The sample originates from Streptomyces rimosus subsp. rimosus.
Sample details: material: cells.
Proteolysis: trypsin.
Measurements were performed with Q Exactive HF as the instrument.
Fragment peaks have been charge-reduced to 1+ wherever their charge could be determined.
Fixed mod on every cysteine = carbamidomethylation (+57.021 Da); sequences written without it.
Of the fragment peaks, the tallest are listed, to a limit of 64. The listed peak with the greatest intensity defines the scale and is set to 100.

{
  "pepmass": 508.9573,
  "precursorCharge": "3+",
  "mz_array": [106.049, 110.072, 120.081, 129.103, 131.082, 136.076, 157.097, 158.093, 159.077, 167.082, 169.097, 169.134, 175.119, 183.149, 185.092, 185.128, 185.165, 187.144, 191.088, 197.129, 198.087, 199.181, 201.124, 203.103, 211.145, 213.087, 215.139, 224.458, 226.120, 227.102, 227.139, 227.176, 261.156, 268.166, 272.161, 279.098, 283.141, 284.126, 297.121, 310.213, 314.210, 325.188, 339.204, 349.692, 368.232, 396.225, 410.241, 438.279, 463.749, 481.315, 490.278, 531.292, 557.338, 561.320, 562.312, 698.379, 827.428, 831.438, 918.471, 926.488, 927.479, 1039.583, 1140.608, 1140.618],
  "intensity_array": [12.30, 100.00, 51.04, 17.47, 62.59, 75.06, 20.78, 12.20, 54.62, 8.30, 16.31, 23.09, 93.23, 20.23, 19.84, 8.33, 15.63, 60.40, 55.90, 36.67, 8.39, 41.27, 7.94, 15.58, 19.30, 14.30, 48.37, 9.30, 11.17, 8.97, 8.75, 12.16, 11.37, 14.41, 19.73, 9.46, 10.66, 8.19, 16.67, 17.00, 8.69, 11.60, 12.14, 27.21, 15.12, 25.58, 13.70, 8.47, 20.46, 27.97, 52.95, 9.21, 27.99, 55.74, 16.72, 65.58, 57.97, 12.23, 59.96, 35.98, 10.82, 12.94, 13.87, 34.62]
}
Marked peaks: 175.12: y1; 490.28: y4; 561.32: y5; 698.38: y6; 349.69: y6++; 827.43: y7; 926.49: y8; 463.75: y8++; 1039.58: y9; 1140.62: y10; 159.08: b2; 272.16: b3; 158.09: y1-NH3; 131.08: a2; 185.13: int. AL; 187.14: int. IT-CO; 197.13: int. IT-H2O; 199.18: int. LI-CO; 215.14: int. IT; 227.18: int. LI; 314.21: int. TLV; 110.07: imm. H
Candidate: SALITLVEHALMAR, probability 0.99
Monoisotopic mass: 1523.8494 Da; Intensity explained: 54%; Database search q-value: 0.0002; Residues whose order the peaks leave open: S1-A2, L11-A13